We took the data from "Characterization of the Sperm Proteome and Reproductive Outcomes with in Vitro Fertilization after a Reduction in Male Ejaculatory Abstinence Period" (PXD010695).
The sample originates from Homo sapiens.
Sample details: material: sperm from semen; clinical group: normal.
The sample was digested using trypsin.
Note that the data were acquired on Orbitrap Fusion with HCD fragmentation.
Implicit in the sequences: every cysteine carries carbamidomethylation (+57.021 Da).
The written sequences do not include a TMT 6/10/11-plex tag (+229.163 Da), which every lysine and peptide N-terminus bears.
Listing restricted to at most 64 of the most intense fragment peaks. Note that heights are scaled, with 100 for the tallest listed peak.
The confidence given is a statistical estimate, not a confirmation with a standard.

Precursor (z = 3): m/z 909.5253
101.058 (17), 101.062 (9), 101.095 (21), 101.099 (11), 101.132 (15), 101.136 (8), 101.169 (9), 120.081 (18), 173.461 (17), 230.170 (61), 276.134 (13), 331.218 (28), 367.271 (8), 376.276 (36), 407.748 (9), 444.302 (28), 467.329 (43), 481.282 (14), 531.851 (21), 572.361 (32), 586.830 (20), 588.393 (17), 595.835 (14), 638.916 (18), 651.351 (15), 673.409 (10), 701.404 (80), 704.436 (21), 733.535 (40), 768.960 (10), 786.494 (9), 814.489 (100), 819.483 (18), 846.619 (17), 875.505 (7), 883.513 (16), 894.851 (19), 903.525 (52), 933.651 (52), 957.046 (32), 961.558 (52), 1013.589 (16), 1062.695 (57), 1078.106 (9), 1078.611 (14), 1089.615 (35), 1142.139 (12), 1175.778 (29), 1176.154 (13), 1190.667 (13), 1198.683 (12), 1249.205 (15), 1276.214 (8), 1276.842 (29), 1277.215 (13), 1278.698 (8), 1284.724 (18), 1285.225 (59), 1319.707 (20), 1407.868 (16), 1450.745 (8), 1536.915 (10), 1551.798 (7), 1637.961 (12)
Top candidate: TLQEIFQTEMTIESIKK
Probability: 0.99
Other possibilities: -
PTMs: only the fixed ones
Error: -0.1 ppm
Bonds covered: 16 of 16
Observed mass: 2725.554 Da
Order not fixed by the main ion series: none
Ions assigned:
376.28	y1
733.54	y2
367.27	y2 2+
846.62	y3
933.65	y4
467.33	y4 2+
1062.70	y5
531.85	y5 2+
1175.78	y6
588.39	y6 2+
638.92	y7 2+
1407.87	y8
704.44	y8 2+
1536.92	y9
768.96	y9 2+
1637.96	y10
819.48	y10 2+
883.51	y11 2+
957.05	y12 2+
1013.59	y13 2+
1078.11	y14 2+
1142.14	y15 2+
1198.68	y16 2+
331.22	b1
444.30	b2
572.36	b3
701.40	b4
814.49	b5
961.56	b6
1089.62	b7
1190.67	b8
1319.71	b9
1450.75	b10
1551.80	b11
1176.15	b16 2+
673.41	a4
786.49	a5
903.53	prec-H2O 3+
276.13	int. FQ
120.08	imm F
230.17	intact tag
1078.61	y14 2+ isotope